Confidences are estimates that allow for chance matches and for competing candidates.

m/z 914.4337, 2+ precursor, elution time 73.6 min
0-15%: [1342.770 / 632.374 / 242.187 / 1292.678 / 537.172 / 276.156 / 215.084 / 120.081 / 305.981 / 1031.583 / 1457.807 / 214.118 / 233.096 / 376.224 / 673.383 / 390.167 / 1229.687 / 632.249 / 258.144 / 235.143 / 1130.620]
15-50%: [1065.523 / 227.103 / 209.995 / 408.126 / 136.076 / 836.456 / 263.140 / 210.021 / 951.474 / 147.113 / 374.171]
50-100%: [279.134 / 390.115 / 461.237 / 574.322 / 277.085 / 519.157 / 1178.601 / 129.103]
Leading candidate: EM[Oxidation]MEILNDYVIGQEK, 0.75 / EMM[Oxidation]EILNDYVIGQEK, 0.15
Source protein: ATP-dependent Clp protease ATP-binding subunit ClpX (clpX, Q180E8)
Assigned peaks (best match):
- y1-H2O, 129.10
- immonium Y, 136.08
- y1, 147.11
- YV-CO internal, 235.14
- y2-H2O, 258.14
- YV internal, 263.14
- y2, 276.16
- b2, 277.09
- YVI internal, 376.22
- b3-H2O, 390.12
- b3, 408.13
- y4, 461.24
- b4-H2O, 519.16
- b4, 537.17
- y5, 574.32
- b5-H2O, 632.25
- y6, 673.38
- y7, 836.46
- y8, 951.47
- y9, 1065.52
- y10, 1178.60

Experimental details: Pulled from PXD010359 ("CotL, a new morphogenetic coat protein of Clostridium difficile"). The sample was obtained from Clostridioides difficile 630. Sample details: strain: 630; material: spores; extract: total spore proteins, urea 8 M. Peptides were produced with trypsin as the protease. Instrument: Q Exactive HF (fragmentation by HCD).